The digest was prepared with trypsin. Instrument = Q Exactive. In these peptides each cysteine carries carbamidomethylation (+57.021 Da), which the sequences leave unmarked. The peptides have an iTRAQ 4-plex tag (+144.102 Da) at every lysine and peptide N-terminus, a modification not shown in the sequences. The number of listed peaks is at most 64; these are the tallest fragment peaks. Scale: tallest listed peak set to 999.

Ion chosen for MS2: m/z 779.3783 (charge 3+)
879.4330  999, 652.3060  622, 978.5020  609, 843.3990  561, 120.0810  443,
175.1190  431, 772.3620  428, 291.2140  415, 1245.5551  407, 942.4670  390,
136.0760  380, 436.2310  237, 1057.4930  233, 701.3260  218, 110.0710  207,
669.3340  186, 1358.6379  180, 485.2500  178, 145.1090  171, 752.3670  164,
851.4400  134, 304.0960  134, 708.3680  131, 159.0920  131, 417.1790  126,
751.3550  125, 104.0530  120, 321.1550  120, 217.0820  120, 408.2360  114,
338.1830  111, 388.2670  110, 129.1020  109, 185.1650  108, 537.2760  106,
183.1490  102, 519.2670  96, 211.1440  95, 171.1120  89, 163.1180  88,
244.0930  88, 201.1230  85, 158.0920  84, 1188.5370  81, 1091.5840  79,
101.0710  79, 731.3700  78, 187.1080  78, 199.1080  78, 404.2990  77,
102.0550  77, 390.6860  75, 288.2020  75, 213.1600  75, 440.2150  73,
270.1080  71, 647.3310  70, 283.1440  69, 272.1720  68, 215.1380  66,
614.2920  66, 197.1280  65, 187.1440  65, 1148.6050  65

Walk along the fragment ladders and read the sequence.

For precursor m/z 779.3783 and charge 3+: neutral mass 2335.113 Da.

y series read C-terminus first; origin at water plus a proton (19.018):
y1 175.1190: +156.1012 = R
y2 338.1830: +163.0640 = Y
y3 485.2500: +147.0670 = F
y4 614.2920: +129.0420 = E
y5 701.3260: +87.0340 = S
y6 772.3620: +71.0360 = A
y7 843.3990: +71.0370 = A
y8 942.4670: +99.0680 = V
y9 1057.4930: +115.0260 = D
y10 1188.5370: +131.0440 = M
y11 1245.5551: +57.0181 = G
y12 1358.6379: +113.0828 = L/I
From the last y ion to the whole peptide (MH+): 977.48 = an open gap

Stepping through the b ions from the N-terminus, beginning from a proton (1.007):
b(n) 436.2310: +435.2237 = perhaps Q + Y, after taking off the terminal +144.10 (order unknown)
b(n) 537.2760: +101.0450 = T
b(n) 652.3060: +115.0300 = D
b(n) 879.4330: +227.1270 = perhaps A + R, or L/I + N, or Q + V (order unknown)
b(n) 978.5020: +99.0690 = V
b(n) 1091.5840: +113.0820 = L/I
b(n) 1148.6050: +57.0210 = G

What the steps support is <435.2237>TD<227.1270>VLGMDVAASEFYR; they leave the rest open. Leu and Ile weigh the same, so both are written L.

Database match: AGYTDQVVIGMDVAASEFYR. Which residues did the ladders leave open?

435.2237: [+144.1021]-AGY, 435.224 by calculation
227.1270: QV, 227.127 by calculation
The whole peptide comes to 2335.128 Da, against 2335.113 measured.

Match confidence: high
Peak annotations:
- y1, 175.1190
- y2, 338.1830
- y3, 485.2500
- y4, 614.2920
- y5, 701.3260
- y6, 772.3620
- y7, 843.3990
- y8, 942.4670
- y9, 1057.4930
- y10, 1188.5370
- y11, 1245.5551
- y12, 1358.6379
- b3, 436.2310
- b4, 537.2760
- b5, 652.3060
- b7, 879.4330
- b8, 978.5020
- b9, 1091.5840
- b10, 1148.6050
- y1-NH3, 158.0920
- y2-NH3, 321.1550
- b4-H2O, 519.2670
- a3, 408.2360
- a7, 851.4400
- internal-IG, 171.1120
- internal-VI-CO, 185.1650
- internal-VI, 213.1600
- internal-TD, 217.0820
- internal-DQ, 244.0930
- internal-GMD, 304.0960
- internal-IGMD, 417.1790
- Imm-Q, 101.0710
- Imm-E, 102.0550
- Imm-M, 104.0530
- Imm-F, 120.0810
- Imm-Y, 136.0760
- tag ion, 145.1090